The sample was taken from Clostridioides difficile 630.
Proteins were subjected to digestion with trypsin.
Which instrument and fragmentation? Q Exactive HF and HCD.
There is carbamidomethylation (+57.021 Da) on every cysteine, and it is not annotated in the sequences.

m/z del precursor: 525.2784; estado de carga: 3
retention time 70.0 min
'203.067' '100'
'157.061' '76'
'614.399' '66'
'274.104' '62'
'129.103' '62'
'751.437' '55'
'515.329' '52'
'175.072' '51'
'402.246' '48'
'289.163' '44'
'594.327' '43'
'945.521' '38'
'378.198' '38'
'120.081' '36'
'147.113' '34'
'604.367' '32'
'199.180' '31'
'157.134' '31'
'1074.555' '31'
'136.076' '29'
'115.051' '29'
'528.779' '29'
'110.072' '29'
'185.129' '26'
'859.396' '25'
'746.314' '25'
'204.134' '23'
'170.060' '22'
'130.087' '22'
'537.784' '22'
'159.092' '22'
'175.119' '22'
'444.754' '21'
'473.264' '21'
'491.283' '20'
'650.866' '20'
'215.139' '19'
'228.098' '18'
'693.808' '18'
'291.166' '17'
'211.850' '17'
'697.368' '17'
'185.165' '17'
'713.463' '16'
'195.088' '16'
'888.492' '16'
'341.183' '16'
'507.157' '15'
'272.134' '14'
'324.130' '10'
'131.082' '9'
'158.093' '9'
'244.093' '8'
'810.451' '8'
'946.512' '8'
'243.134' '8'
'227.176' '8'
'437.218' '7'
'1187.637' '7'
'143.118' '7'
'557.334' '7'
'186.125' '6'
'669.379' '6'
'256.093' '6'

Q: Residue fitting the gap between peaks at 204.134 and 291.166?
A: A residue mass of 87.032, that of serine (S), matches the observed gap of 87.032.

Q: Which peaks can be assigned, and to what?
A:
203.067: b2
274.104: b3
129.103: y1-H2O
751.437: y7
175.072: a2
594.327: y11²⁺
945.521: y9
378.198: y4
120.081: imm F
147.113: y1
604.367: y6
199.180: internal-LL-CO
157.134: internal-AL-CO
1074.555: y10
528.779: y10-H2O²⁺
110.072: imm H
185.129: internal-AL
204.134: y2
130.087: y1-NH3
537.784: y10²⁺
444.754: y8²⁺
473.264: y9²⁺
491.283: y5
650.866: y12²⁺
215.139: internal-LE-CO
291.166: y3
195.088: internal-GH
888.492: y8
324.130: internal-EGH
243.134: internal-LE
227.176: internal-LL
437.218: internal-LEGH
1187.637: y11
186.125: y2-H2O
256.093: b3-H2O

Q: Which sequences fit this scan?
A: SDALLEGHFLLSSGK, probability 0.99
Probably mixed in: NEMKENIVVLLGGR [z=3] - y1 175.119, b2 244.093, y3 289.163, y4 402.246, y5 515.329, y6 614.399, y7 713.463, b6 746.314, b7 859.396